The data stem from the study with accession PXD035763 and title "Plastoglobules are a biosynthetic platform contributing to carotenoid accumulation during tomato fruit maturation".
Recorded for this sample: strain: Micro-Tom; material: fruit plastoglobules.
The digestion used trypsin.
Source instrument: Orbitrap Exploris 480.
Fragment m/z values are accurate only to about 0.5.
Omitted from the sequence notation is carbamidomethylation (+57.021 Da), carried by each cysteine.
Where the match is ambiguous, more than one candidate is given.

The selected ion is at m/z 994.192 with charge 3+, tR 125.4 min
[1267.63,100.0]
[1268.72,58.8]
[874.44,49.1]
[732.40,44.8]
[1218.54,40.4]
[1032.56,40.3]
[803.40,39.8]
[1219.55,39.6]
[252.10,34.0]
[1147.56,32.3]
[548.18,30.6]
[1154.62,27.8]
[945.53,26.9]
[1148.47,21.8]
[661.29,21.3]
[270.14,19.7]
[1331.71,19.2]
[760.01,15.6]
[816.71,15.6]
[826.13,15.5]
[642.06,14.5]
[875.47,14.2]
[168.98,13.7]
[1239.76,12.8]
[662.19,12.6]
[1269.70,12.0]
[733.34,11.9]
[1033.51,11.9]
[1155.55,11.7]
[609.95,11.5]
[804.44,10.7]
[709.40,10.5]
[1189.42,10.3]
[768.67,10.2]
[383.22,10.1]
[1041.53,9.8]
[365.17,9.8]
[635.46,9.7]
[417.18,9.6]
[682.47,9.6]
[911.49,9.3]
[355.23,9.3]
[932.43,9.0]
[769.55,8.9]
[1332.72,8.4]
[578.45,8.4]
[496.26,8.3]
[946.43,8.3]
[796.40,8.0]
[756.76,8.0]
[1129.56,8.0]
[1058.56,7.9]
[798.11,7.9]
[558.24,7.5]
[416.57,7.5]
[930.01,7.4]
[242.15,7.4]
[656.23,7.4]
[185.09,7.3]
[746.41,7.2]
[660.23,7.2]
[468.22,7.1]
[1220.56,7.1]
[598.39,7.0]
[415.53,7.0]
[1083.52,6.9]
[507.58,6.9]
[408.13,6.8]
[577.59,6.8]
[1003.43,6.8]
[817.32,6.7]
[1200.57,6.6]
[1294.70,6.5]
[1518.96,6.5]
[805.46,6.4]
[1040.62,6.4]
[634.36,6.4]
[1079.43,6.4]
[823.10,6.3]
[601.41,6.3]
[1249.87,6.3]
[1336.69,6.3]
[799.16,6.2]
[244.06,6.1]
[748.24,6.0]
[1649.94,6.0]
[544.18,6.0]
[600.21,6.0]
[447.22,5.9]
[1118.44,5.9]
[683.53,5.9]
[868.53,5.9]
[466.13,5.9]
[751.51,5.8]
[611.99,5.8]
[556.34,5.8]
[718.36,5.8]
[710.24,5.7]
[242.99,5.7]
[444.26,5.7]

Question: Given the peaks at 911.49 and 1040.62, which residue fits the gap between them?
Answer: The difference is 129.13, which corresponds to glutamate (E), residue mass 129.04.

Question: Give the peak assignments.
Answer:
417.18 → y4
548.18 → y5
661.29 → y6
732.40 → y7
803.40 → y8
874.44 → y9
945.53 → y10
1032.56 → y11
1147.56 → y12
1218.54 → y13
609.95 → y13²⁺
1331.71 → y14
911.49 → b8
1040.62 → b9
1154.62 → b10
1267.63 → b11
634.36 → b11²⁺
718.36 → b13²⁺
1649.94 → b15
1129.56 → y12-H2O
1200.57 → y13-H2O
544.18 → b5-H2O
760.01 → b14-H2O²⁺
746.41 → a7
1336.69 → a12
733.34 → y7+i
804.44 → y8+i
875.47 → y9+i
946.43 → y10+i
1033.51 → y11+i
1148.47 → y12+i
1155.55 → b10+i
1268.72 → b11+i
1332.72 → y14+i

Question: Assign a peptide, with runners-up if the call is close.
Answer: LTAFELVHENIPATLIADSAAAALMNAGR
Conf.: near certain

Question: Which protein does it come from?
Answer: Methylthioribose-1-phosphate isomerase (A0A3Q7IGT1), residues 286 to 314.

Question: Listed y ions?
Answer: y4, y5, y6, y7, y8, y9, y10, y11, y12, y13 and y14.

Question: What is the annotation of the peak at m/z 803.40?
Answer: At m/z 803.40: y8, corresponding to the last 8 residues (AALMNAGR), charge 1+.